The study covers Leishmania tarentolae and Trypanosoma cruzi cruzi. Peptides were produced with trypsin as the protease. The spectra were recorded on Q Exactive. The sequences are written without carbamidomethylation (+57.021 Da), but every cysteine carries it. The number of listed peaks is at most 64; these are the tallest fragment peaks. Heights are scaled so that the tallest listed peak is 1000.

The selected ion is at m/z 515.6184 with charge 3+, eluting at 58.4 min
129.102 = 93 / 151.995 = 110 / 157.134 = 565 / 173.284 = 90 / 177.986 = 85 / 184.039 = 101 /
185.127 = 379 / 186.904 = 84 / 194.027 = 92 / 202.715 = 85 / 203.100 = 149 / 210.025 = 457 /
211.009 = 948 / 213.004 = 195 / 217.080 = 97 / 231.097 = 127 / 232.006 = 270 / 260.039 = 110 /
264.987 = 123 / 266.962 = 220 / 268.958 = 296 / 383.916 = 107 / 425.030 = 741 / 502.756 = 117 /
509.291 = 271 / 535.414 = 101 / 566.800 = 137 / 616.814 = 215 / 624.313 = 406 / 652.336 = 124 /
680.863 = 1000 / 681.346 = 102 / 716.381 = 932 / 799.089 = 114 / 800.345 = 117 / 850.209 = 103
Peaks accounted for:
509.291  y8++
566.800  y9++ +D
624.313  y10++ +D
680.863  y11++ +L
716.381  y12++ +A
185.127  b2 +LA
129.102  y1-H2O
157.134  a2
Peptide call: LALDDTDRQRLTK
Match probability: 0.90
Could also be: none close
Elemental formula: C64H113N21O23
Calculated mass: 1543.8318 Da
Explained intensity: 41%
Bond coverage: 5 of 12
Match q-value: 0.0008
Order not fixed by the main ion series: T6-K13